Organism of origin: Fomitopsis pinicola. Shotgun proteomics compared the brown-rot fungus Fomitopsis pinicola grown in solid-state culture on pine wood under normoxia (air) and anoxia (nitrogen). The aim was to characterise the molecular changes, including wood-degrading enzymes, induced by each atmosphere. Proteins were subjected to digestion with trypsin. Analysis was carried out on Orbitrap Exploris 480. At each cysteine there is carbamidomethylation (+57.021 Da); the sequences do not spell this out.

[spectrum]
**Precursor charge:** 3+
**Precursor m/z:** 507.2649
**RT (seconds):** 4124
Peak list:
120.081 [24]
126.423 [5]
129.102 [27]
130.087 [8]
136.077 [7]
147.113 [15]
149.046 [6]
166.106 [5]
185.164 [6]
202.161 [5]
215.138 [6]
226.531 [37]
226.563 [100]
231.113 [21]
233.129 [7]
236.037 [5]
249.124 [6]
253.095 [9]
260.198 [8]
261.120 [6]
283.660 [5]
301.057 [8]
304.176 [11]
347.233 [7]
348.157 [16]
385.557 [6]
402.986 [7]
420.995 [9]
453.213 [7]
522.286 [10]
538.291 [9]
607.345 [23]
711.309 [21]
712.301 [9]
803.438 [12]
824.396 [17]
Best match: EFSLHDIAPYSIK (90%)
Elemental formula: C71H106N16O21
Monoisotopic mass: 1518.7718 Da
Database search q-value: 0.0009
From protein: Heat shock protein 70 (FOMPIDRAFT_1025113, S8DVH0)
Observed mass: 1518.773 Da
Residues whose order the peaks leave open: E1-L4, H5-A8, P9-Y10
Peak identities:
immonium F	120.081
y1-H2O	129.102
y1-NH3	130.087
immonium Y	136.077
y1	147.113
a2	249.124
y2	260.198
y5(2+)	304.176
y3	347.233
int. PYS	348.157
int. SLHD	453.213
y9(2+)	522.286
y5	607.345
b6-H2O	711.309
b7-H2O	824.396